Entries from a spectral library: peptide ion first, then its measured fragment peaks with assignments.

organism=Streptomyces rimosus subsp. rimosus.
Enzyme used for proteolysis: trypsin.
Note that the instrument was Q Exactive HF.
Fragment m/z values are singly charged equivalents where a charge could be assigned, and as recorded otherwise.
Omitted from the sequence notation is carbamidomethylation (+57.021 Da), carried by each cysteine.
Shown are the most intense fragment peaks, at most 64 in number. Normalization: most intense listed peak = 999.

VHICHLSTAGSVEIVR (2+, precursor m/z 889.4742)
	166.062 46
	175.120 83 y1+
	187.144 29
	191.084 18
	195.088 38
	197.129 21
	209.140 22 a2+
	215.139 26
	220.109 42
	223.156 19 internal-HI-CO
	231.098 14
	237.135 261 b2+
	251.151 33 internal-HI
	294.156 20
	298.099 29 internal-CH
	326.172 14
	350.219 166 b3+
	387.272 31 y3+
	411.182 68 internal-HIC
	439.177 31
	482.257 18 a4+
	510.252 53 b4+
	524.268 16 internal-ICHL
	548.245 15 internal-HICH
	576.237 22
	619.315 33 a5+
	643.367 33
	647.310 59 b5+
	732.399 31 a6+
	759.439 50 y7+
	760.394 84 b6+
	825.535 21
	829.413 14 b7-H2O+
	830.475 68 y8+
	847.428 19 b7+
	872.445 18
	931.523 89 y9+
	932.993 15
	934.466 46
	1018.556 343 y10+
	1126.600 27
	1132.640 63
	1133.618 21
	1163.069 15
	1268.700 277 y12+
	1391.680 23 b13+
	1411.710 18 y13-NH3+
	1428.729 366 y13+
	1435.751 14
	1537.787 26
	1541.812 226 y14+
	1665.834 28
	1678.872 139 y15+
	1741.930 23
	1759.930 47
	1764.900 57
	1777.941 999 precursor+
	2008.030 133
	2079.070 44
	2136.087 168
	2322.148 110
	2433.195 16
	2451.197 96
	2552.243 52
Est. probability: 99%

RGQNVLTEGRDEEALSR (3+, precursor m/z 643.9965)
	143.118 190
	147.113 102
	158.093 122 y1-NH3+
	171.113 214
	175.120 761 y1+
	186.088 104
	191.090 87
	216.098 125
	226.083 109
	228.135 161
	244.093 276
	246.156 112
	261.153 82
	284.172 81
	285.156 164
	286.152 197
	303.179 87
	315.131 200
	369.139 87
	374.214 98
	399.235 86
	430.158 94
	446.275 90 y4+
	456.237 96 b4+
	480.295 152
	503.259 283
	555.302 176 b5+
	574.298 839
	583.305 85
	583.798 108
	612.350 238
	613.813 79 b11++
	614.325 92
	626.374 214
	677.354 125
	687.379 582
	704.356 110 y6+
	724.892 102
	796.404 95
	802.408 845
	819.390 115 y7+
	820.932 84
	873.445 999
	893.453 130
	893.460 124
	898.478 156 b8+
	1002.488 335
	1015.501 78
	1032.512 691 y9+
	1041.470 111
	1094.549 103
	1116.531 421
	1137.584 99
	1187.579 148
	1221.614 284
	1278.659 199
	1355.673 132 b12+
	1484.722 194 b13+
	1555.747 266 b14+
	1668.831 172 b15+
	1738.872 177
	1755.865 219 b16+
	1773.881 257 y16+
	1870.936 101
Est. probability: 99%

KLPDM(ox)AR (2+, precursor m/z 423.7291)
	67.159 59
	70.066 707 immonium P
	72.082 167
	74.061 115
	84.045 50
	84.082 525 immonium K-NH3
	86.097 232 immonium L/I
	101.108 58 a1+
	102.055 45
	106.047 26
	110.072 519
	112.088 72 immonium R-NH3
	115.087 32
	116.071 23
	127.086 28
	129.103 999
	130.087 67
	140.071 30
	141.103 68
	143.118 34
	147.113 90
	158.092 26 y1-NH3+
	168.066 35
	169.097 52
	173.129 330
	175.119 287 y1+
	185.092 69
	187.144 54
	191.095 43
	197.165 70
	201.124 105
	203.103 284
	205.072 59
	213.088 34
	217.109 56
	224.176 53 b2-H2O+
	231.098 126
	239.115 34
	242.187 52 b2+
	249.145 29
	290.147 103
	308.691 66
	329.194 122 y3-CH4SO+
	332.181 35
	359.204 397
	364.210 25
	393.193 31 y3+
	398.190 24
	416.297 55
	444.222 66 y4-CH4SO+
	488.188 42
	508.218 35 y4+
	524.246 26
	536.253 35
	541.274 976 y5-CH4SO+
	545.342 53
	605.272 497 y5+
	616.379 263
	633.322 50
	654.359 51 y6-CH4SO+
	686.382 31
	745.420 25
	750.381 23
	777.330 229
Est. probability: 98%

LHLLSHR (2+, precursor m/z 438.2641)
	66.968 52
	70.066 350
	72.082 299
	74.061 72
	84.045 49
	84.082 188
	86.097 737 immonium L/I
	101.072 53
	110.072 641 immonium H
	112.088 59 immonium R-NH3
	115.087 57
	120.081 50
	129.103 248
	130.087 72
	136.076 34
	138.067 56
	143.081 30
	147.113 83
	158.093 50 y1-NH3+
	166.062 400
	171.150 61
	175.120 432 y1+
	178.134 109
	187.108 67
	187.144 83
	191.081 39
	195.088 39
	197.129 40
	201.124 47 internal-LS
	204.135 61
	215.140 53
	221.129 45
	223.156 371 a2+
	225.099 30 internal-SH
	227.631 102
	234.125 282
	241.628 72
	251.151 935 b2+
	289.163 34
	295.152 28 y2-NH3+
	300.193 28
	321.179 74
	341.193 30
	346.225 37 b3-H2O+
	348.696 56
	353.687 45
	364.237 165 b3+
	381.723 474 y6++
	382.232 89
	389.225 49
	399.211 116 y3+
	454.257 62
	482.249 190
	512.296 522 y4+
	533.302 46
	569.303 46
	608.358 52 y5-NH3+
	625.380 999 y5+
	636.311 28
	662.345 89
	678.372 102
	763.395 48
	839.482 84
	875.499 268
Est. probability: 99%

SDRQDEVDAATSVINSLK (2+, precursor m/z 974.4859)
	147.113 35 y1+
	157.134 14
	175.119 11
	240.098 12
	258.108 12 internal-DAA
	260.197 34 y2+
	297.156 10 internal-INS-H2O
	301.115 14
	315.167 12 internal-INS
	342.130 17
	347.230 34 y3+
	359.165 14 b3+
	444.246 12 y4-NH3+
	455.215 12
	461.273 51 y4+
	476.266 12
	485.237 10
	574.357 38 y5+
	601.320 80
	602.249 24 b5+
	613.326 58
	714.406 22
	728.348 21
	731.295 17 b6+
	760.457 15 y7+
	827.421 25
	830.355 17
	861.508 15 y8+
	945.392 84 b8+
	965.484 18 precursor-H2O++
	990.483 47
	1003.580 42 y10+
	1016.427 37 b9+
	1087.468 65 b10+
	1089.552 20
	1118.615 13 y11+
	1144.547 23
	1188.512 35 b11+
	1231.584 46
	1239.525 52
	1249.583 37
	1257.534 72 b12-H2O+
	1275.544 35 b12+
	1303.626 36
	1346.648 38
	1350.632 79
	1356.603 40 b13-H2O+
	1374.625 92 b13+
	1459.704 20 a14+
	1463.713 24
	1487.699 60 b14+
	1601.741 31 b15+
	1670.757 26 b16-H2O+
	1688.774 44 b16+
	1745.901 51 y16+
	1763.833 10
	1801.860 19 b17+
	1917.950 14
	1930.943 86
	1947.963 999 precursor+
Est. probability: 99%